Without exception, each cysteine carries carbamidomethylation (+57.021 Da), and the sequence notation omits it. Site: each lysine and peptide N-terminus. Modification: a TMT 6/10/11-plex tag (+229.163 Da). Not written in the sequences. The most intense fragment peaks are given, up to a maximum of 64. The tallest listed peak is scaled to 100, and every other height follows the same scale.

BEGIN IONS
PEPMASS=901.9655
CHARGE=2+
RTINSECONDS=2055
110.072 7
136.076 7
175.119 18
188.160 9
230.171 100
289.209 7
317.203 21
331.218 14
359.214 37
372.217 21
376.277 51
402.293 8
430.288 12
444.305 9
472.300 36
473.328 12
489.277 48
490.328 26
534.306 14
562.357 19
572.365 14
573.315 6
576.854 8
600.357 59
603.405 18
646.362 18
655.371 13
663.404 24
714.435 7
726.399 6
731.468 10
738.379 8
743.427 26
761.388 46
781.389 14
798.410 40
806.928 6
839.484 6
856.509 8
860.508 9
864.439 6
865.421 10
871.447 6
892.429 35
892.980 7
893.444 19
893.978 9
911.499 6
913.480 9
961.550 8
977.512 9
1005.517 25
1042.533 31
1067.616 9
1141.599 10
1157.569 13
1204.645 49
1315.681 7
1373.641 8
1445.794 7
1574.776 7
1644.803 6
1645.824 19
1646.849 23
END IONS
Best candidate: SITDDMIPPDSNIR
ID confidence: confident, 99%
Mods: only the fixed ones
Calculated mass: 1801.9083 Da
Precursor error: +4.5 ppm
Explained intensity: 41%
Cleavages seen: 8 of 13
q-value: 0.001
Protein's organism: Homo sapiens
Precursor neutral mass: 1801.916 Da
Cleavage: one end was not made by the enzyme
Explained peaks:
  175.119 y1
  230.171 whole tag
  289.209 a1
  317.203 b1
  402.293 a2
  430.288 b2
  489.277 y4
  646.362 b4
  761.388 b5
  781.389 y7-NH3
  798.410 y7
  864.439 a6
  892.429 b6
  893.444 parent-NH3++
  911.499 y8
  1005.517 b7
  1042.533 y9
  1157.569 y10
  1373.641 y12

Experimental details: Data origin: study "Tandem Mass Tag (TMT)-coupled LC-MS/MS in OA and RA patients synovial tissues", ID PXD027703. Biological source: Homo sapiens. The sample: run type: fraction series; material: synovial tissue; mixed groups: rheumatoid arthritis pools and osteoarthritis pools; extract: high pH reversed-phase peptide fraction. Digestion: trypsin. Spectra from Q Exactive, fragmentation method HCD.